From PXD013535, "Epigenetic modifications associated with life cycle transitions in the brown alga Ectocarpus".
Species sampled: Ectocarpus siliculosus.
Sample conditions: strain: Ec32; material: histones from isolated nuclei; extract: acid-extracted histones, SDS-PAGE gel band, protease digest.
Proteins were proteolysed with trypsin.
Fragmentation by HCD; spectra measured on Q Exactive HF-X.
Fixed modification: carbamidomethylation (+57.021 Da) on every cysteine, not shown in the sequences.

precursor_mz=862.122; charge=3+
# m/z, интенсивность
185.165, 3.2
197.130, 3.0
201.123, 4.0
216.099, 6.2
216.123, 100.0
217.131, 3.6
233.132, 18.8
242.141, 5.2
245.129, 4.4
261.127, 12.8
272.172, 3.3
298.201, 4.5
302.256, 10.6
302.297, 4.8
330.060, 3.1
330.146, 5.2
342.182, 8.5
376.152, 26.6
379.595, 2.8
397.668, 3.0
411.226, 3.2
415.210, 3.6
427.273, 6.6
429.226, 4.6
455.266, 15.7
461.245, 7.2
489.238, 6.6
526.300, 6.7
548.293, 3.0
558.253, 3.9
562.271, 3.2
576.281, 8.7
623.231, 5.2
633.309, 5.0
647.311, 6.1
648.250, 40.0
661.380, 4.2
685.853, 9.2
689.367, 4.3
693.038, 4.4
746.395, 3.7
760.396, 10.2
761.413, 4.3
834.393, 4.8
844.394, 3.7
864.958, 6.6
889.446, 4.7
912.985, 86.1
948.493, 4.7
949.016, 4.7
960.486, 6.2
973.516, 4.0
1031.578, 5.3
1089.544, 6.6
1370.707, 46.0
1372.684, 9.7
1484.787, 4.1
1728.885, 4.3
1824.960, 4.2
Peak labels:
b2-CH4SO	197.130
internal-IS	201.123
a2	233.132
internal-PF	245.129
b2	261.127
internal-PPF	342.182
b3	376.152
internal-PALE	411.226
internal-PPFL	455.266
a4	461.245
b4	489.238
internal-PFLPA	526.300
b5-H2O	558.253
y4	576.281
y12++	685.853
b6	689.367
b7	760.396
y7	889.446
y16++	912.985
y17++	948.493
y8	960.486
y9	1089.544
y12	1370.707
b17	1824.960
ID: M(+15.99)IDISLAPPFLPALEAEAITHYR [0.99]
Modified residues: oxidation on M1
From protein: Mannitol 1-phosphate dehydrogenase (MPDH1, D7FMJ8)
Position in protein: 1-23
Organism: Ectocarpus siliculosus
Neutral mass: 2583.344 Da